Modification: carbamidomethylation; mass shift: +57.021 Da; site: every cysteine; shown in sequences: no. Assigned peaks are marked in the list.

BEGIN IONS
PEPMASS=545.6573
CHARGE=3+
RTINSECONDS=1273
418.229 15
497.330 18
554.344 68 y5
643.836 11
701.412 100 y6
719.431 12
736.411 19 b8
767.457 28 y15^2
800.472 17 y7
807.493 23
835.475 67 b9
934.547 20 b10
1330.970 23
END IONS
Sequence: TPLRPGGGVVFGPRPK
ID confidence: 90%
Mods: none | Elemental formula: C75H123N23O18 | Calculated mass: 1633.9416 Da | Precursor mass error: +5.1 ppm | Matched intensity: 76% | Backbone bonds with an ion: 5 of 15 | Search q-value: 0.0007 | Measured neutral mass: 1633.950 Da | Stretches of unproven order: P2-G8, G12-K16

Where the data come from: Organism of origin: Arabidopsis thaliana. Experimental condition: material: rosette leaf, StrepTactin affinity eluate. Peptides were generated by digestion with trypsin. The instrument in this experiment was Q Exactive.